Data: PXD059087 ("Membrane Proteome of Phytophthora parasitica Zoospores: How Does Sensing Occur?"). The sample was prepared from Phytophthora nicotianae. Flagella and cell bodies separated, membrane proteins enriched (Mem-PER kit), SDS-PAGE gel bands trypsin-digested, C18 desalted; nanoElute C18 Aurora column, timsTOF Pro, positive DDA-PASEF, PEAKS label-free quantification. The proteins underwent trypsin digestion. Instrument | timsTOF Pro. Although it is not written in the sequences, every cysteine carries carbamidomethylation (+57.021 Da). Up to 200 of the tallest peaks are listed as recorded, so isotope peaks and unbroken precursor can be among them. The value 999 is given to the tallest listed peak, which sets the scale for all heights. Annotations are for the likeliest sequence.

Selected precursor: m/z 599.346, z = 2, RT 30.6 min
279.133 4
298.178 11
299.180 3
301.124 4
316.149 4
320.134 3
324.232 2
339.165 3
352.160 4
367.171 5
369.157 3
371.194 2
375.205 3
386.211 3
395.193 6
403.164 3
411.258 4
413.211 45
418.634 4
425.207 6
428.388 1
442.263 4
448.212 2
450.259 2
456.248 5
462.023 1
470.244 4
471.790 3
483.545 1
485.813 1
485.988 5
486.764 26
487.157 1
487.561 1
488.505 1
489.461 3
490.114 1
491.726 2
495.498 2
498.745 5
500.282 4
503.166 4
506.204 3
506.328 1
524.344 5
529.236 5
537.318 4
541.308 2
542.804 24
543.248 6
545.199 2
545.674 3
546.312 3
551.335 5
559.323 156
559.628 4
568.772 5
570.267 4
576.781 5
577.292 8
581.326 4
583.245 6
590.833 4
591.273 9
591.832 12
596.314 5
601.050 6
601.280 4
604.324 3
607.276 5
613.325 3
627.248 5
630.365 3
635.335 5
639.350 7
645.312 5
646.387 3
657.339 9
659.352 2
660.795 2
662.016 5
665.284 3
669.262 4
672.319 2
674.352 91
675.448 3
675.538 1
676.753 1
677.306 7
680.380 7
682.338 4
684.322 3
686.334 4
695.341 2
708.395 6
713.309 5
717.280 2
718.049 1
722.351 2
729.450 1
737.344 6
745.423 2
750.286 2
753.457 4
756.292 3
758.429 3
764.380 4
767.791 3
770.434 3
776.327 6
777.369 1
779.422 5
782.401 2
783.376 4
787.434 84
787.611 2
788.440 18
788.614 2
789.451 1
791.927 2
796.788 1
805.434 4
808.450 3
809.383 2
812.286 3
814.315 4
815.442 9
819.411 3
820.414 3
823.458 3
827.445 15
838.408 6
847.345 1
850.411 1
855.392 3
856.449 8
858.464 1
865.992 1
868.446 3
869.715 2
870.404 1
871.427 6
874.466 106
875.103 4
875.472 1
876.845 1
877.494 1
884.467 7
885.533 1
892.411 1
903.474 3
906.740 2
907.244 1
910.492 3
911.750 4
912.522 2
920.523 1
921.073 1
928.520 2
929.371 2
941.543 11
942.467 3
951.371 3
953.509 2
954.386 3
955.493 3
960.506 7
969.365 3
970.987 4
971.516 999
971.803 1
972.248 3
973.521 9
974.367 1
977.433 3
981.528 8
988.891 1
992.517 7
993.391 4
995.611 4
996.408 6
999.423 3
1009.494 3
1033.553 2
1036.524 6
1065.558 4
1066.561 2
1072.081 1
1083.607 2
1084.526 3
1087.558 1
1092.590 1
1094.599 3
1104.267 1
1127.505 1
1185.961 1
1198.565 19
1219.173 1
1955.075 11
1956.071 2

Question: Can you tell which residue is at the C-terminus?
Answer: Arginine, R.

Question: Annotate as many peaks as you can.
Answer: 559.323 [y_5], 674.352 [y_6 +D], 787.434 [y_7 +L], 874.466 [y_8 +S], 971.516 [y_9 +P], 542.804 [y_10²⁺ +L], 324.232 [b_3 +LLP], 411.258 [b_4 +S], 524.344 [b_5 +L], 823.458 [b_8 +DPS], 910.492 [b_9 +S], 541.308 [y_5-H2O], 856.449 [y_8-H2O], 953.509 [y_9-H2O], 506.328 [b_5-H2O], 590.833 [prec-NH3²⁺], 298.178 [internal LPS], 316.149 [internal SLD], 299.180 [internal LPS isotope], 788.440 [y_7 isotope], 875.472 [y_8 isotope]

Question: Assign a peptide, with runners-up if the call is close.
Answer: LLPSLDPSSIR (99%)